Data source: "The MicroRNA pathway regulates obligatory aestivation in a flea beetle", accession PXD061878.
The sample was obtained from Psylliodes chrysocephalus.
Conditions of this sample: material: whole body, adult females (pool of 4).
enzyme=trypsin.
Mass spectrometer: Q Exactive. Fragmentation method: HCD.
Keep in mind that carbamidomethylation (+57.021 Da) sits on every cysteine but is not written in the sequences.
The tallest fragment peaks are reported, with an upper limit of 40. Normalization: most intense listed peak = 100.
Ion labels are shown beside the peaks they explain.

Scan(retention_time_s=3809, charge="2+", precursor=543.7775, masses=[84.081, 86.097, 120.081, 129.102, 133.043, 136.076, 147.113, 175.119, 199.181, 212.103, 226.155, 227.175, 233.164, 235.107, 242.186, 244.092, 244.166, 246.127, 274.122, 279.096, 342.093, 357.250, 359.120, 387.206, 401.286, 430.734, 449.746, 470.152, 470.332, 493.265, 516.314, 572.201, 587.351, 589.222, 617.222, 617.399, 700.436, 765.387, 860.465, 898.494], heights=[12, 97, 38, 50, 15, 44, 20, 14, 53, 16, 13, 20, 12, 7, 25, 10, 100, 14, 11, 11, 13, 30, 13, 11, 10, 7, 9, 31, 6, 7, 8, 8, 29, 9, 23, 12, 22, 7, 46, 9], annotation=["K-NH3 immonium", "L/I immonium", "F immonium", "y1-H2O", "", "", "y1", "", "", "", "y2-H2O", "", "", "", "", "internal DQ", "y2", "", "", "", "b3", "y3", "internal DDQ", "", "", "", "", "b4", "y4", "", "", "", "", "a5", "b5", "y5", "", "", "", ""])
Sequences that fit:
  [Gln->pyro-Glu]-QDDQFLLPK - 99%
Modified residues: cyclisation to pyroglutamate on the N-terminus | Molecular formula: C50H75N11O16 | Theoretical neutral mass: 1085.5393 Da | Error: +1.0 ppm | Intensity explained: 54% | Bonds covered: 6 of 8 | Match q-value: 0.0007 | Protein: Insulin-degrading enzyme (PSYICH_LOCUS4806, A0A9P0CLR2) | Location: 569-577 | Measured neutral mass: 1085.540 Da | Residues the ladder does not order: Q1-D3
Likely also present: ILCLADIIR (2+), giving y1 175.119, b2 227.175, b3 387.206, y3 401.286, y4 516.314, y5 587.351, y6 700.436, y7 860.465